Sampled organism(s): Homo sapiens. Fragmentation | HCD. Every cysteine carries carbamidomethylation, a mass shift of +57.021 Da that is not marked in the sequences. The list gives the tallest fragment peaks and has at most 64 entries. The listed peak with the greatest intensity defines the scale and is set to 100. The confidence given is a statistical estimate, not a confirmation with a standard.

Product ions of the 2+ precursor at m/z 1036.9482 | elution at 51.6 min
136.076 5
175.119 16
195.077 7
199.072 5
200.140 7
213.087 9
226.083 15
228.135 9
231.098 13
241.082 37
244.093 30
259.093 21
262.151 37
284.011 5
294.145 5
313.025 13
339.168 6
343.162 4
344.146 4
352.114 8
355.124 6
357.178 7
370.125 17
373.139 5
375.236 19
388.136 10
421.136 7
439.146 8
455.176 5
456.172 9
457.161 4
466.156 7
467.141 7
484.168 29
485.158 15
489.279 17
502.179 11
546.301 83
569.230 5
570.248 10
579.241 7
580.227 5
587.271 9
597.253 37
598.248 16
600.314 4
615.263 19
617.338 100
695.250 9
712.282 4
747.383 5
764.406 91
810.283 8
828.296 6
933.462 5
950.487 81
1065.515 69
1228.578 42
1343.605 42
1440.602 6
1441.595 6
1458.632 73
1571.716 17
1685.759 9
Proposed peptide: EEENLDDYDWFAGNISR
Confidence: 99%
Modified residues: none; Formula: C90H125N23O34; Calculated monoisotopic mass: 2071.8759 Da; Precursor error: +2.9 ppm; Share of listed intensity explained: 86%; Backbone bonds with an ion: 15 of 16; Order not shown by the fragments: none
Peaks accounted for: {"175.119": "y(1)", "262.151": "y(2)", "375.236": "y(3)", "489.279": "y(4)", "546.301": "y(5)", "617.338": "y(6)", "764.406": "y(7)", "950.487": "y(8)", "1065.515": "y(9)", "1228.578": "y(10)", "1343.605": "y(11)", "1458.632": "y(12)", "1571.716": "y(13)", "1685.759": "y(14)", "259.093": "b(2)", "388.136": "b(3)", "502.179": "b(4)", "615.263": "b(5)", "600.314": "y(6)-NH3", "747.383": "y(7)-NH3", "933.462": "y(8)-NH3", "1441.595": "y(12)-NH3", "241.082": "b(2)-H2O", "370.125": "b(3)-H2O", "484.168": "b(4)-H2O", "485.158": "b(4)-NH3", "597.253": "b(5)-H2O", "712.282": "b(6)-H2O", "828.296": "b(7)-NH3", "231.098": "a(2)", "587.271": "a(5)", "200.140": "NL-CO internal", "226.083": "EN-H2O internal", "228.135": "NL internal", "244.093": "EN internal", "339.168": "ENL-H2O internal", "343.162": "NLD internal", "344.146": "LDD internal", "355.124": "EEN-H2O internal", "357.178": "ENL internal", "373.139": "EEN internal", "136.076": "Imm-Y"}